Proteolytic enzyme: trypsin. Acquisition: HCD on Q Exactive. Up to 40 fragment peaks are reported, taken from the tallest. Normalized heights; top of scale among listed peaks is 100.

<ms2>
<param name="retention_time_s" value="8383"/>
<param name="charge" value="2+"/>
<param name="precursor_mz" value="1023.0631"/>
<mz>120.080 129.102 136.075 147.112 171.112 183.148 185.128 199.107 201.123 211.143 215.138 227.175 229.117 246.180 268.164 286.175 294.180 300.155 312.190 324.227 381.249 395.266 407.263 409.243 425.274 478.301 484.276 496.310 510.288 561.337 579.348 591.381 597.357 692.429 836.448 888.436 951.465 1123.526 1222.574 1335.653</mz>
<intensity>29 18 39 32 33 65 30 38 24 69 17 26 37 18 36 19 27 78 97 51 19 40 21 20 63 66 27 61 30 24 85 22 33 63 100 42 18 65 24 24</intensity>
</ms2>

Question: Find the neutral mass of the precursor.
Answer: Mass (neutral) 2044.112 Da, computed as (m/z − 1.00728) × 2.

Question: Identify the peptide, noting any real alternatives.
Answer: {"TPILATILVGDDPASATYVK": 0.99}

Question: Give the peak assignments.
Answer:
| m/z | ion |
|---|---|
| 129.102 | y1-H2O |
| 136.075 | Imm-Y |
| 147.112 | y1 |
| 171.112 | a2 |
| 183.148 | int. PI-CO |
| 185.128 | int. LA |
| 199.107 | b2 |
| 211.143 | int. PI |
| 215.138 | int. TI |
| 227.175 | int. IL |
| 246.180 | y2 |
| 268.164 | int. LAT-H2O |
| 286.175 | int. LAT |
| 294.180 | b3-H2O |
| 312.190 | b3 |
| 324.227 | int. PIL |
| 395.266 | int. PILA |
| 407.263 | b4-H2O |
| 409.243 | y3 |
| 425.274 | b4 |
| 478.301 | b5-H2O |
| 496.310 | b5 |
| 510.288 | y4 |
| 579.348 | b6-H2O |
| 597.357 | b6 |
| 692.429 | b7-H2O |
| 836.448 | y8 |
| 951.465 | y9 |
| 1123.526 | y11 |

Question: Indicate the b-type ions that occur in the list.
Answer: b2, b3, b4, b5 and b6.

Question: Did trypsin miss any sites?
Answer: Count: 0.